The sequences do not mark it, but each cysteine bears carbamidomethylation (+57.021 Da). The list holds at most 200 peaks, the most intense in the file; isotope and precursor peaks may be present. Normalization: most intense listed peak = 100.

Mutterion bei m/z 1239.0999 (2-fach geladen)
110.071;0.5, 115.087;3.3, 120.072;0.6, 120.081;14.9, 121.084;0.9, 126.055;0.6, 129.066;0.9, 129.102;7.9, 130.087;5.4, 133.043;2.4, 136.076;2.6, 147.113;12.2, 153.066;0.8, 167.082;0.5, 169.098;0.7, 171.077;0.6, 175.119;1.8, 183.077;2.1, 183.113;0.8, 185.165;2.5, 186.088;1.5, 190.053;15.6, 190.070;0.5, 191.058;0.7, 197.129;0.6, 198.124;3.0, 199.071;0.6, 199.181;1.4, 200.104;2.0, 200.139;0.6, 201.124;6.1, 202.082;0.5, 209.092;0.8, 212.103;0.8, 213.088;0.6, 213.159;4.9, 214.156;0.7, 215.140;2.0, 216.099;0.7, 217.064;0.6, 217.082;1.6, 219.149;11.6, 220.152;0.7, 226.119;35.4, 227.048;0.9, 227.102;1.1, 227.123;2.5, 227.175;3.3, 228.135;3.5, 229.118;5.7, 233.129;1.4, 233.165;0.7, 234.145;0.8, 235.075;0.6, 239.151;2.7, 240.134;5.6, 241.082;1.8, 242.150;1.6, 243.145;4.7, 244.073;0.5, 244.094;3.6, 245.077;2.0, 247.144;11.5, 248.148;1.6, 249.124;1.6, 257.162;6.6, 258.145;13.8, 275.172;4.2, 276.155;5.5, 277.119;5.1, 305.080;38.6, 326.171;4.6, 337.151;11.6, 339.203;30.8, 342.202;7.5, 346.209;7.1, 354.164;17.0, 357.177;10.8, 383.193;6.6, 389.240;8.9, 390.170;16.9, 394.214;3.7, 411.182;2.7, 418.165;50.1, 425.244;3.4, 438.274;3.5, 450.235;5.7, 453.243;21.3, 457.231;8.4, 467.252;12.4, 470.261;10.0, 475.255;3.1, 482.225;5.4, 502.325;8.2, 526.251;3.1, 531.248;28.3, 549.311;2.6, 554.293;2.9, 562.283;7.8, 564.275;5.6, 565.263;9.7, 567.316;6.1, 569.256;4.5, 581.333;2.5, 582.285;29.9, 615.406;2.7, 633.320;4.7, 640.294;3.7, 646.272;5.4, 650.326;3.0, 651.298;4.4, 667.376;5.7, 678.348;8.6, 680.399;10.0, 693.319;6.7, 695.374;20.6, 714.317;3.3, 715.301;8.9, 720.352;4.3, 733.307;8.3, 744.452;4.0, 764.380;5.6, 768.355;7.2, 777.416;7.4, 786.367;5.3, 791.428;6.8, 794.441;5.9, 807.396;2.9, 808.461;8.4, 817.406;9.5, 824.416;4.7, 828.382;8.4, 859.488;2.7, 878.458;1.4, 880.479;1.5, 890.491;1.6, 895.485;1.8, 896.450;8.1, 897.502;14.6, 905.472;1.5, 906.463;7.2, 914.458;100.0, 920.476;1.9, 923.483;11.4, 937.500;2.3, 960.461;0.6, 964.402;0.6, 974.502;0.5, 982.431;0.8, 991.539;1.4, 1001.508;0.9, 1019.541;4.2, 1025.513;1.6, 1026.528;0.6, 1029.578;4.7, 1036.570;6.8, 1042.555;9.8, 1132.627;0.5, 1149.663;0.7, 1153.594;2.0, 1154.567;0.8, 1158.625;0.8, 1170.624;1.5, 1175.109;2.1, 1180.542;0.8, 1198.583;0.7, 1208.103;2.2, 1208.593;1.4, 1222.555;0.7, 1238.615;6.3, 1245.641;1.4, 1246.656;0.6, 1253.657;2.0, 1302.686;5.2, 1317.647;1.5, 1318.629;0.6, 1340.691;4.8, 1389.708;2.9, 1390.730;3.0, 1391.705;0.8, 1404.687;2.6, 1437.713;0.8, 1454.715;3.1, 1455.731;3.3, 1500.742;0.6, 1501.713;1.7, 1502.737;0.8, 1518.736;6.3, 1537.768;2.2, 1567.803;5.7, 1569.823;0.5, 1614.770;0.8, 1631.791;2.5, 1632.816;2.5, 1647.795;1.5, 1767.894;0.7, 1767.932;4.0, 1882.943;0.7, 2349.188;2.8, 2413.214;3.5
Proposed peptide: [Acetyl]-M[Oxidation]DLLDSILNSM[Oxidation]QKPPSASEAQK
Probability correct: 0.99
Also possible: none found
Elemental formula: C103H173N27O39S2
Theoretical neutral mass: 2476.1825 Da
Precursor mass error: +1.1 ppm
Matched intensity: 42%
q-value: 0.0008
Neutral mass: 2476.185 Da
Assigned peaks: y_9 914.46 | b_3 418.17 | b_2 305.08 | b_4 531.25 | b_3-64 354.16 | a_3 390.17 | b_1 190.05 | y_2-17 258.15 | b_4-64 467.25 | y_1 147.11 | y_10 1042.56 | y_8 817.41 | b_6-18 715.30 | internal-DLLD 457.23 | b_7-18 828.38 | b_6 733.31 | y_9-18 896.45 | y_1-18 129.10 | y_5 562.28 | internal-DLL 342.20 | y_3 346.21 | y_2-18 257.16 | y_15-64 1567.80 | y_1-17 130.09 | b_5 646.27 | y_6 633.32 | internal-PPSASE 569.26 | y_7 720.35 | y_2 275.17 | y_17-64 1767.93 | y_14-64 iso1 1455.73 | y_4 475.26 | y_14-64 1454.72 | y_12-18^2 650.33 | y_15-18^2 807.40 | y_13 1404.69 | y_11-17 1153.59 | y_12-64 1253.66 | b_2-64 241.08 | y_12 1317.65 | y_15-17 1614.77 | b_1 iso1 191.06 | y_18-64 1882.94

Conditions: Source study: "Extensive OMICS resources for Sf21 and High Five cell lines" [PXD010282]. Organisms in this study: Spodoptera frugiperda and Trichoplusia ni. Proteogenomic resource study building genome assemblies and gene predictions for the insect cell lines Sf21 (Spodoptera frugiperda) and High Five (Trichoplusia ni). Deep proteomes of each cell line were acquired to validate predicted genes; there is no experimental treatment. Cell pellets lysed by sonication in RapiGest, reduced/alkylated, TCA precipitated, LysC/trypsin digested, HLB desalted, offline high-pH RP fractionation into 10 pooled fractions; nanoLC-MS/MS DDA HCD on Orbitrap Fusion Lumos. Sample details: strain: Sf21; material: cells; extract: tryptic peptides, high pH reversed-phase prefractionated; method: MaxQuant Andromeda peak list, HCD FTMS. Protein digestion was performed with trypsin. Fragment peaks have been charge-reduced to 1+ wherever their charge could be determined.